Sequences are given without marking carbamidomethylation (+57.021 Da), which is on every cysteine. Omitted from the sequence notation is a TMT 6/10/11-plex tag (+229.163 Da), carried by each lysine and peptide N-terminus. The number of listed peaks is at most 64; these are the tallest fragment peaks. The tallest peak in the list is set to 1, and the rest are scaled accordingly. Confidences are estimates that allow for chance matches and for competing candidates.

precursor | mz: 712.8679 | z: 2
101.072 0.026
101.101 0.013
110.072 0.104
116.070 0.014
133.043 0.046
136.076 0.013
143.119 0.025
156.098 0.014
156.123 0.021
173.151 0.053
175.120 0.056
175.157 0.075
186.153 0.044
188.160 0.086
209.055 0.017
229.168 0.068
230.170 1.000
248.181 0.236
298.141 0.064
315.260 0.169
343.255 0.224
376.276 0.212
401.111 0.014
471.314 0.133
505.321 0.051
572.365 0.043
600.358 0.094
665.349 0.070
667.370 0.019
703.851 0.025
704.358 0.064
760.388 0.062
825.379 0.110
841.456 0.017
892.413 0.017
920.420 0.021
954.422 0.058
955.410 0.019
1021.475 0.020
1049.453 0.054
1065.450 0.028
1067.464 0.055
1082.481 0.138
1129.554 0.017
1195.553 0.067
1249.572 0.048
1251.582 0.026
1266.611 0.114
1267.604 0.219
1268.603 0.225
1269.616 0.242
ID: IQECCEK (confidence 0.99)
Mods: only the fixed ones
Calculated mass: 1423.7205 Da
Mass error: +0.5 ppm
Explained intensity: 56%
Protein match: Albumin domain-containing protein (AFM, A0ABI7XFI2)
Position in protein: 299-305
Measured neutral mass: 1423.721 Da
Order not shown by the fragments: none
Peak assignments:
ion	m/z
imm. Q	101.072
imm. C(cam)	133.043
cleaved tag	230.170
a1	315.260
b1	343.255
y1	376.276
b2	471.314
y2	505.321
a3	572.365
b3	600.358
y3	665.349
precursor-NH3(2+)	704.358
b4	760.388
y4	825.379
b5	920.420
y5	954.422
b6	1049.453
y6-NH3	1065.450
y6	1082.481

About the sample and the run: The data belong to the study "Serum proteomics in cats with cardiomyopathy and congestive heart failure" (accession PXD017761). The sample was obtained from Felis catus. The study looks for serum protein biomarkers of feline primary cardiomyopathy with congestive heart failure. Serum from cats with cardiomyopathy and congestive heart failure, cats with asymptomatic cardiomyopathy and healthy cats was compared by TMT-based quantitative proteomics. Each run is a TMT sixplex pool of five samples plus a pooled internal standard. Sample details: material: serum. Proteins were digested with trypsin. Instrument of acquisition: Q Exactive.